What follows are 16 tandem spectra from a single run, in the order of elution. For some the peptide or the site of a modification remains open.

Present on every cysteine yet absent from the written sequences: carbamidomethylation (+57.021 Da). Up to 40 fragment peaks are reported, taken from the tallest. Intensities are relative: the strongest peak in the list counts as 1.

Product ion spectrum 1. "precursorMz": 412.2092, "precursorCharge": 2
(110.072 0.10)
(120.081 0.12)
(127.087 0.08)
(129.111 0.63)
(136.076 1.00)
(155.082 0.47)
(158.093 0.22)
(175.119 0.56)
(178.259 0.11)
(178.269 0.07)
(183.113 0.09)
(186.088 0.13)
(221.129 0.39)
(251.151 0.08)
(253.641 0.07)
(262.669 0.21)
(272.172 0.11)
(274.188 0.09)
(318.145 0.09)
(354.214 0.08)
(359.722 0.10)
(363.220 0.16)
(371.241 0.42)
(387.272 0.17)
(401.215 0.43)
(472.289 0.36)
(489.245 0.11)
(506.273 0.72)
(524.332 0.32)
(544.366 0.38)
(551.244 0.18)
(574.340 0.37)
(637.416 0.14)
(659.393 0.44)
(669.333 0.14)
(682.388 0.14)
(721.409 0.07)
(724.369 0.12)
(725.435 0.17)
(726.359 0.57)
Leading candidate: PGYPAYR 95%
Monoisotopic mass: 822.4024 Da
Share of listed intensity explained: 39%
Bonds covered: 4 of 6
Ion assignments:
a2 127.087
imm(Y) 136.076
b2 155.082
y1-NH3 158.093
y1 175.119
y4++ 253.641
b3 318.145
y4-NH3 489.245
y4 506.273
y5 669.333
y6 726.359

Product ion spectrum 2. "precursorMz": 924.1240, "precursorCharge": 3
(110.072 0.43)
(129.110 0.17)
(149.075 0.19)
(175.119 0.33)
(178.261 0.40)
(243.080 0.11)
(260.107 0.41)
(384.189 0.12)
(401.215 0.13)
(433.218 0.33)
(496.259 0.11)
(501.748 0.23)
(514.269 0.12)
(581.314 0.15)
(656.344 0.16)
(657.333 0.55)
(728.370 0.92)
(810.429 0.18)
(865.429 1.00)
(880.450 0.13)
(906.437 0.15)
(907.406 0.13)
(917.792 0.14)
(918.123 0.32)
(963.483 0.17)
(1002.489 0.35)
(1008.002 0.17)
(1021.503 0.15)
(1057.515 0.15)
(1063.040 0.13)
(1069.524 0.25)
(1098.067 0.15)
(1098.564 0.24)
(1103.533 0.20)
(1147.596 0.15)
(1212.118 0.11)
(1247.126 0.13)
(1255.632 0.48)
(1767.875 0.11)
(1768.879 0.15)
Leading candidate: MQSEVAYRPVLGTAYTHHAGQAPER selected as M+1 90%
Monoisotopic mass: 2768.3453 Da
Share of listed intensity explained: 72%
Bonds covered: 11 of 24
Ion assignments:
imm(H) 110.072
y1 175.119
b2-NH3 243.080
b2 260.107
y3-NH3 384.189
y3 401.215
y8++ 433.218
y9++ 501.748
y6 657.333
y7 728.370
y8 865.429
prec-H2O+++ 917.792
prec-NH3+++ 918.123
y9 1002.489
b18++ 1021.503
y20++ 1098.067
y20++ iso1 1098.564
y10 1103.533
y21++ 1147.596
y22++ 1212.118
y23-NH3++ 1247.126
y23++ 1255.632
b16 1767.875
b16 iso1 1768.879

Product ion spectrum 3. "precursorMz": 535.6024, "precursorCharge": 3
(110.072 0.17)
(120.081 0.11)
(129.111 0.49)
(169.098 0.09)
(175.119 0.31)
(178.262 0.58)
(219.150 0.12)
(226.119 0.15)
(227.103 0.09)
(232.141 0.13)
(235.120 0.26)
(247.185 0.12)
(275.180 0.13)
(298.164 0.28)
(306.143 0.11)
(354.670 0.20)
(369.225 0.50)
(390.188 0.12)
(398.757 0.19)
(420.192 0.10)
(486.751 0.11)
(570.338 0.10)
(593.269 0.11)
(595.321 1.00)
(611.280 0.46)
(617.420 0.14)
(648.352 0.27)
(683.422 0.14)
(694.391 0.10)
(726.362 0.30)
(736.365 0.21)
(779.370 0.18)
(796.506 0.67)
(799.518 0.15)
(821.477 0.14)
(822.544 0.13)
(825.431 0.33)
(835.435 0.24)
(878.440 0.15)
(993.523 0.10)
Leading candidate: QQEPQPAVMPEPPR selected as M+1 90%
Monoisotopic mass: 1602.7824 Da
Share of listed intensity explained: 44%
Bonds covered: 6 of 13
Ion assignments:
int. PA 169.098
y1 175.119
int. PQ 226.119
int. EP 227.103
y5++ 298.164
y3 369.225
b5-H2O 593.269
y5 595.321
b5 611.280
y6 726.362
b7 779.370
y7 825.431
b8 878.440
y9 993.523

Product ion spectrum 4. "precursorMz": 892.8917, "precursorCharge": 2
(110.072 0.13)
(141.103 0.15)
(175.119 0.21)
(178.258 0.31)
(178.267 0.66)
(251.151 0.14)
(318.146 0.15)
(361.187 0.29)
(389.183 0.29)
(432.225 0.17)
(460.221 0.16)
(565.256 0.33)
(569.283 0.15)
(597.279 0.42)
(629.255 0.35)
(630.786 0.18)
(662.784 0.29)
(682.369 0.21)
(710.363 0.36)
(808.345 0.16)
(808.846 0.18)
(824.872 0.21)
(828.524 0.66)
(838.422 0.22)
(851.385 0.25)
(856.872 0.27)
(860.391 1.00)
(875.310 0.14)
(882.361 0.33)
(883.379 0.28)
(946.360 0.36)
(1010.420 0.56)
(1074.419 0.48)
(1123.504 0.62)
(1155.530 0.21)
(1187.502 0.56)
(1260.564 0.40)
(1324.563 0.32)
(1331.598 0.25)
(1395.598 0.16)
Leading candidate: APGYAHLQAMDFM[+15.9949]CR selected as M+1 99%
Monoisotopic mass: 1782.7640 Da
Share of listed intensity explained: 84%
Bonds covered: 9 of 14
Ion assignments:
imm(H) 110.072
a2 141.103
y1 175.119
int. HL 251.151
int. PGY 318.146
a4 361.187
b4 389.183
a5 432.225
b5 460.221
y4-CH4SO 565.256
a6 569.283
b6 597.279
y4 629.255
y10-CH4SO++ 630.786
y10++ 662.784
a7 682.369
b7 710.363
y13++ 808.345
y13++ iso1 808.846
y14-CH4SO++ 824.872
b8 838.422
y14++ 856.872
prec-CH4SO++ 860.391
y7-CH4SO 882.361
prec-H2O++ 883.379
y7 946.360
y8-CH4SO 1010.420
y8 1074.419
y9-CH4SO 1123.504
b11 1155.530
y9 1187.502
y10-CH4SO 1260.564
y10 1324.563
y11-CH4SO 1331.598
y11 1395.598

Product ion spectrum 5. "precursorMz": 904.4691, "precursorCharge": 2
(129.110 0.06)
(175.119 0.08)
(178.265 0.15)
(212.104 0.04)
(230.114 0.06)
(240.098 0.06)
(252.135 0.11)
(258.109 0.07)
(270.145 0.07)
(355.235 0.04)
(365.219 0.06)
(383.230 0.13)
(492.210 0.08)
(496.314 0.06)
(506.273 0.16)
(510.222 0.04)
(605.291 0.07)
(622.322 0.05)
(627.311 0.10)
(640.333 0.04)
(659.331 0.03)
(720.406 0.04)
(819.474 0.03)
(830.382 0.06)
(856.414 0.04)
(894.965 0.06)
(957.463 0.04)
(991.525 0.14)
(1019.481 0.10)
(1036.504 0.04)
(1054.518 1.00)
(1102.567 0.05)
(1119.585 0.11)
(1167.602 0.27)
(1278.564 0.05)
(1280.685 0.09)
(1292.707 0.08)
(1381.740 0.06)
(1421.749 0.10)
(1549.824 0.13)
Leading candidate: QEPATIIPTGTAPPERE selected as M+1 99%
Monoisotopic mass: 1805.9159 Da
Share of listed intensity explained: 62%
Bonds covered: 8 of 16
Ion assignments:
a2 230.114
b2-H2O 240.098
int. PAT-H2O 252.135
b2 258.109
int. PAT 270.145
int. PATI 383.230
int. PATII 496.314
b5-NH3 510.222
b6-H2O 622.322
y5 627.311
b6 640.333
y8 856.414
prec-H2O++ 894.965
y9 957.463
y10-H2O 1036.504
y10 1054.518
y11 1167.602
y12 1280.685
y13 1381.740
y15 1549.824

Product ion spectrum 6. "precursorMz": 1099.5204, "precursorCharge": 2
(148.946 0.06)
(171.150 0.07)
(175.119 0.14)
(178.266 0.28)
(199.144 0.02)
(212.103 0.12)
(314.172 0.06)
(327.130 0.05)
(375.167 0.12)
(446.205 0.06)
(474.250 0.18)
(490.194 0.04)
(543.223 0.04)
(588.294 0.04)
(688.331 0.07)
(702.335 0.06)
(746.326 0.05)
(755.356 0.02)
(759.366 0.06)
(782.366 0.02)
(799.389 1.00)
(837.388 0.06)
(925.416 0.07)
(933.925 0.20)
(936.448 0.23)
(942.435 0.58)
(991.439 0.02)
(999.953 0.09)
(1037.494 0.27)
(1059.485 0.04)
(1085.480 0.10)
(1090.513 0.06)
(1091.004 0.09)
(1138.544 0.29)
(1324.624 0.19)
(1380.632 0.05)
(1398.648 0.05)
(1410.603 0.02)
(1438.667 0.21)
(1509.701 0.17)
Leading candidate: VVDPNYANWTTHPNNPMAR selected as M+1 99%
Monoisotopic mass: 2196.0171 Da
Share of listed intensity explained: 87%
Bonds covered: 13 of 18
Ion assignments:
a2 171.150
y1 175.119
b2 199.144
int. PN 212.103
b3 314.172
int. DPN 327.130
int. PNY 375.167
int. PNYA 446.205
y4 474.250
int. DPNY 490.194
y5 588.294
b6 688.331
y6 702.335
int. PNYANW 746.326
y13++ 755.356
b7 759.366
y7-NH3 782.366
y7 799.389
y16-NH3++ 933.925
y8 936.448
y16++ 942.435
y17-NH3++ 991.439
y17++ 999.953
y9 1037.494
b9 1059.485
prec-NH3++ 1090.513
y10 1138.544
y11 1324.624
b12-H2O 1380.632
b12 1398.648
y12 1438.667
y13 1509.701

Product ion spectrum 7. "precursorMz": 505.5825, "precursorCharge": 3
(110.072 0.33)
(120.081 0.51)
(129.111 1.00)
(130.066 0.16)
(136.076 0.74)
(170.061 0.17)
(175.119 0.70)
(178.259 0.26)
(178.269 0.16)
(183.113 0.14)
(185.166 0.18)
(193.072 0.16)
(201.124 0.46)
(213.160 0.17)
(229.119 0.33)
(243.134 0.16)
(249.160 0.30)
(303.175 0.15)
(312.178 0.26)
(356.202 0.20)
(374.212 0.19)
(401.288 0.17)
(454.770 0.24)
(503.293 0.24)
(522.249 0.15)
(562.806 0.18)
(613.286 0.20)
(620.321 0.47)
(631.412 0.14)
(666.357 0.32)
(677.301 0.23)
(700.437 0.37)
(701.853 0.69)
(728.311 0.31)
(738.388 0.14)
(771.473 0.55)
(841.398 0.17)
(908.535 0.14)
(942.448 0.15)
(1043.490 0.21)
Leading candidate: LDIETTIDWHDR selected as M+1 99%
Monoisotopic mass: 1512.7209 Da
Share of listed intensity explained: 25%
Bonds covered: 7 of 11
Ion assignments:
imm(H) 110.072
y1 175.119
a2 201.124
b2 229.119
y8++ 522.249
y4 613.286
y5 728.311
y6 841.398
y7 942.448
y8 1043.490

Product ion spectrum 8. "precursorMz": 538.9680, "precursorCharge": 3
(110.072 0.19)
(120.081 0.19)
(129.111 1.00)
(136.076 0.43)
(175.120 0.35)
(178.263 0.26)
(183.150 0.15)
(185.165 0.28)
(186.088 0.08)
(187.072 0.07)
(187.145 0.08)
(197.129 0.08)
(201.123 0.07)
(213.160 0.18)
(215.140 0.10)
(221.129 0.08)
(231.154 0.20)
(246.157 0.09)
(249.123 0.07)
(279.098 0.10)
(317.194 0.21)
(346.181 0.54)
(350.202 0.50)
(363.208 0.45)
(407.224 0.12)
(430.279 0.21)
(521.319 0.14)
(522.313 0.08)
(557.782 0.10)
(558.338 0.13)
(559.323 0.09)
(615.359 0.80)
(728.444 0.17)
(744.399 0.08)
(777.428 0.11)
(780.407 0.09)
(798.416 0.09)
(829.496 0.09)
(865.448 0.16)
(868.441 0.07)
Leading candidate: LVESVAGETLGQIAAR selected as M+1 99%
Monoisotopic mass: 1612.8784 Da
Share of listed intensity explained: 31%
Bonds covered: 9 of 15
Ion assignments:
y1 175.120
a2 185.165
b2 213.160
y2 246.157
y3 317.194
y4 430.279
y5 558.338
y6 615.359
y7 728.444
y8 829.496
b9-H2O 868.441

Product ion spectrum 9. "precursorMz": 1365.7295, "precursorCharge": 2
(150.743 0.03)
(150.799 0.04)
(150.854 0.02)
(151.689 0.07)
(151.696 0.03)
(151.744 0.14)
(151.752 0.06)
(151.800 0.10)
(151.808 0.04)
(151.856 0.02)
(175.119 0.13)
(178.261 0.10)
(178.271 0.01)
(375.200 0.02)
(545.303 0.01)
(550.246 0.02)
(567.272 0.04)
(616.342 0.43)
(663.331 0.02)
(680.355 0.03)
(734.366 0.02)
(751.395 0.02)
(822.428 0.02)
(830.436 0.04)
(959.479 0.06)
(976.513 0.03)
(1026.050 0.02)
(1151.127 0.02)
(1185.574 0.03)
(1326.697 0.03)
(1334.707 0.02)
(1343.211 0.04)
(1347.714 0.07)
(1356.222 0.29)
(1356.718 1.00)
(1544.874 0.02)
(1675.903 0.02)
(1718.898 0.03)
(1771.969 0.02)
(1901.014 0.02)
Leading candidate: QVAMHIAATAPLAIRPEEVDAAVAER selected as M+1 90%
Monoisotopic mass: 2728.4330 Da
Share of listed intensity explained: 72%
Bonds covered: 11 of 25
Ion assignments:
y1 175.119
y3 375.200
y5 545.303
b5-NH3 550.246
b5 567.272
y6 616.342
b6-NH3 663.331
b6 680.355
b7-NH3 734.366
b7 751.395
b8 822.428
y8 830.436
y9 959.479
b10-H2O 976.513
y11 1185.574
prec-H2O++ 1356.222
prec-NH3++ 1356.718
b15 1544.874
y16-NH3 1718.898

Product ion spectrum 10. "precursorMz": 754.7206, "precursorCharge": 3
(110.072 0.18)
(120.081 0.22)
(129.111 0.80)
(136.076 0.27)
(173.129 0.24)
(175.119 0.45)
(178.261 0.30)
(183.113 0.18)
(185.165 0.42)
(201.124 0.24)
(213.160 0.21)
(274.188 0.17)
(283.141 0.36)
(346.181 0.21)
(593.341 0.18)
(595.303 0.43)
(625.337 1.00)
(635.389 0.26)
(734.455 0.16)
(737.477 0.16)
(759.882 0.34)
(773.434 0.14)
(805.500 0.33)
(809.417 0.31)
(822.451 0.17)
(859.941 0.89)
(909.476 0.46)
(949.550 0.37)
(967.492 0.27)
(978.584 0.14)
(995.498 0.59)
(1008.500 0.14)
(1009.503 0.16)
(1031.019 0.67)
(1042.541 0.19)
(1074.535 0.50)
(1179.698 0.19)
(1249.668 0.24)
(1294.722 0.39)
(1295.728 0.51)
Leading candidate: LSAGDVTVTIDQPFRDELER selected as M+1 90%
Monoisotopic mass: 2260.1335 Da
Share of listed intensity explained: 41%
Bonds covered: 9 of 19
Ion assignments:
imm(F) 120.081
a2 173.129
y1 175.119
b2-H2O 183.113
b2 201.124
y9++ 595.303
y12++ 759.882
y13++ 809.417
y14++ 859.941
y15++ 909.476
y17++ 995.498
y18++ 1031.019
y19++ 1074.535

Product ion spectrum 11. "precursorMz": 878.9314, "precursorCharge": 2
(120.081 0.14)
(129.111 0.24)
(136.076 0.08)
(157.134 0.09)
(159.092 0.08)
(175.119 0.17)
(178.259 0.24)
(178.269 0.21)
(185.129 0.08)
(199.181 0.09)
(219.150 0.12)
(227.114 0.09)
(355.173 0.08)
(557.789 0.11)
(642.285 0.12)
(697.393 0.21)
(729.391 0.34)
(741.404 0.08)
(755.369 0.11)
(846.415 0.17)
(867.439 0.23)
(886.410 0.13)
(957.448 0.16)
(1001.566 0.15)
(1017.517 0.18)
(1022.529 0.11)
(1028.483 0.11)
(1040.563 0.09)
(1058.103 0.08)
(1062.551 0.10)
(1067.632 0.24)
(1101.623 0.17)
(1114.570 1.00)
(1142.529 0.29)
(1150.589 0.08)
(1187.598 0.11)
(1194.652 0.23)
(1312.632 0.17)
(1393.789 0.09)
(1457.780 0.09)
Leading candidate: ALAGMGINAAMLSAEAGHA selected as M+1 99%
Monoisotopic mass: 1754.8444 Da
Share of listed intensity explained: 36%
Bonds covered: 10 of 18
Ion assignments:
a2 157.134
b2 185.129
y2 227.114
y4 355.173
y7 642.285
y8 755.369
y9 886.410
y10 957.448
y11 1028.483
b12 1114.570
y12 1142.529
y14 1312.632

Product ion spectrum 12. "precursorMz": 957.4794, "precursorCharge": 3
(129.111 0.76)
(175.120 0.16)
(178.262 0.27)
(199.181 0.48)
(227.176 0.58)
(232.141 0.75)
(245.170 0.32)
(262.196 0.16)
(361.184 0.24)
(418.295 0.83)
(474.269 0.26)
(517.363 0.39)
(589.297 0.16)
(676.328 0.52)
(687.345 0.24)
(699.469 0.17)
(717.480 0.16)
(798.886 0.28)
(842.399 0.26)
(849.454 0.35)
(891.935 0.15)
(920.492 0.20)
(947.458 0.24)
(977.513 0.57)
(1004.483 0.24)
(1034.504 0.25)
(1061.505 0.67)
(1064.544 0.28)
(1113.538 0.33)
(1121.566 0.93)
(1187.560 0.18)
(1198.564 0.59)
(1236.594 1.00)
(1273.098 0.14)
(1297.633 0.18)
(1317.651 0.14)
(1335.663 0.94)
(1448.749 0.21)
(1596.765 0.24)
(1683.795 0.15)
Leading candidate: LLVN[+0.9840]GFGTGVEVSPAMVHGGPYPATADGR 90%
Monoisotopic mass: 2869.4069 Da
Share of listed intensity explained: 40%
Bonds covered: 15 of 28
Ion assignments:
y1 175.120
a2 199.181
b2 227.176
y2 232.141
y7 687.345
y16++ 798.886
y17++ 842.399
y18++ 891.935
y9 947.458
y10 1004.483
y21++ 1034.504
y11 1061.505
y23++ 1113.538
y12 1198.564
y26++ 1273.098
y13 1297.633
y16 1596.765
y17 1683.795

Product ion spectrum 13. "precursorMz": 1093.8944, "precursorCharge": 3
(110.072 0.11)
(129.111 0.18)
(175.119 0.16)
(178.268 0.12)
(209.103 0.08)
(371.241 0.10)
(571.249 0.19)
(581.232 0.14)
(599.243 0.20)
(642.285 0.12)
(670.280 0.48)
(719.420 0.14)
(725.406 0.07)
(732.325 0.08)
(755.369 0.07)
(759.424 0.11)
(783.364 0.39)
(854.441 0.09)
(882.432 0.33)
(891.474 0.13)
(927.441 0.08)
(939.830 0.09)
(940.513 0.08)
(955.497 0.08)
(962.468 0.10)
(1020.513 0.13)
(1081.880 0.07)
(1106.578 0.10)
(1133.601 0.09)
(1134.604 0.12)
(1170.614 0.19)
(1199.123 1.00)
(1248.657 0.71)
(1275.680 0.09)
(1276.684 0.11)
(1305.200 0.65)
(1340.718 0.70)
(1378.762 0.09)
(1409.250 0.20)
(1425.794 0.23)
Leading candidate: SGESTHALVGGAFAAERPDMILLTEAIGAHTR selected as M+1 90%
Monoisotopic mass: 3277.6514 Da
Share of listed intensity explained: 78%
Bonds covered: 12 of 31
Ion assignments:
imm(H) 110.072
y1 175.119
int. HA 209.103
a6 571.249
b6-H2O 581.232
b6 599.243
a7 642.285
b7 670.280
y7 725.406
a8 755.369
b8 783.364
y8 854.441
b9 882.432
b19++ 927.441
y9 955.497
y20++ 1106.578
y22++ 1170.614
y23++ 1199.123
y24++ 1248.657
y25++ 1305.200
y26++ 1340.718
y27++ 1409.250
y13 1425.794

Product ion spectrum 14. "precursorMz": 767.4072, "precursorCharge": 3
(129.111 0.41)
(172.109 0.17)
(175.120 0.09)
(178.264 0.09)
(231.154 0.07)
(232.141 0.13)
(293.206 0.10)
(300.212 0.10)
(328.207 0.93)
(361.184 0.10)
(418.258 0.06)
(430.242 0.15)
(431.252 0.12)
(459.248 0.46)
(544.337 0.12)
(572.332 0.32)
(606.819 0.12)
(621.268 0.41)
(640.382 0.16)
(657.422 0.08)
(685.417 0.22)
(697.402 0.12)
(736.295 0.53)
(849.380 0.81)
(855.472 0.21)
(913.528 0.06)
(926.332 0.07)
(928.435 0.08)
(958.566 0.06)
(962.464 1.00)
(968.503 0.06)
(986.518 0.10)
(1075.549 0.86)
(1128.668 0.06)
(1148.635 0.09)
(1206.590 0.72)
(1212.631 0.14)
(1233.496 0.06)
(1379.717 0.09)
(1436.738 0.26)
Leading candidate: IVSWATAGVDPSIM[+15.9949]GTGPIPASR selected as M+1 50% or IVSW[+15.9949]ATAGVDPSIMGTGPIPASR selected as M+1 5%
Ion assignments for the leading candidate:
y1 175.120
y4 430.242
y6 640.382
y7 697.402
y9 855.472

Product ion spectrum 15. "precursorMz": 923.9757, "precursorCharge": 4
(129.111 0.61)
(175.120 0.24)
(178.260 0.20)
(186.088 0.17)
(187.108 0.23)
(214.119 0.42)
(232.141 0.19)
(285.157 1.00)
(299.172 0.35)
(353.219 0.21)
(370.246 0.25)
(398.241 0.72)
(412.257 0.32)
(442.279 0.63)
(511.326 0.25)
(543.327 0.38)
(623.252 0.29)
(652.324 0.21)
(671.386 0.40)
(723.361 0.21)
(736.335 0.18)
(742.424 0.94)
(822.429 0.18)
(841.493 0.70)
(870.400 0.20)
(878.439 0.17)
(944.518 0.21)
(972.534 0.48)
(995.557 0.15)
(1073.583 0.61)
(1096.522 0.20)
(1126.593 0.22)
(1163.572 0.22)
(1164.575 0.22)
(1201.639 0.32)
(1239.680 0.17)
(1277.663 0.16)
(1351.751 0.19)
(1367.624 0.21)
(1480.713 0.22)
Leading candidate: VNAILPGMVETEGTHTAGVIGSDLQQTMVAQTPLGR selected as M+1 90%
Monoisotopic mass: 3690.8709 Da
Share of listed intensity explained: 63%
Bonds covered: 14 of 35
Ion assignments:
y1 175.120
int. NA 186.088
b2 214.119
y2 232.141
b3 285.157
int. NAI 299.172
a4 370.246
b4 398.241
int. NAIL 412.257
y4 442.279
b5 511.326
y5 543.327
y6 671.386
y7 742.424
y8 841.493
y9 972.534
y10 1073.583
y11 1201.639

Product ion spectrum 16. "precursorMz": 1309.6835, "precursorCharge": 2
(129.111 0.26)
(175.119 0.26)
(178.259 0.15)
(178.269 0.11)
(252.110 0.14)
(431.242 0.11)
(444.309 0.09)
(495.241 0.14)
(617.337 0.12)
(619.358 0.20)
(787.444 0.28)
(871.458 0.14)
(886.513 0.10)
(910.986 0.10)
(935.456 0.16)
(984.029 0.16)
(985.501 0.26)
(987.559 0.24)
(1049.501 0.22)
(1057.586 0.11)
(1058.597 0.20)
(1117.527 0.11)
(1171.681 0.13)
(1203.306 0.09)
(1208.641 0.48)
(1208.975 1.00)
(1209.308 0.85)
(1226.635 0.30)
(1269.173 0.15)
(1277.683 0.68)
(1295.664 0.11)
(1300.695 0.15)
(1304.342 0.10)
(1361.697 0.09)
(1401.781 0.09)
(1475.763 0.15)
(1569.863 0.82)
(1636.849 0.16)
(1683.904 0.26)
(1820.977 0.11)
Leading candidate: VSNVYNPATGEVQATVALASVEELR selected as M+1 50% or MSNSTPATIEDVARIAEVSIATVSR 15%
Ion assignments for the leading candidate:
y1 175.119
y9 987.559

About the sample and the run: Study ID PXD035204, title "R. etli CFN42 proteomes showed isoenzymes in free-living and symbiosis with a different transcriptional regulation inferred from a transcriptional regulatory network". Sampled organism(s): Rhizobium etli CFN 42. The sample: strain: CFN42; material: free-living cells; setting: free-living culture; time: 6 h growth; medium: minimal medium with ammonium chloride and succinate. Proteins were proteolysed with trypsin. Which instrument and fragmentation? LTQ and HCD.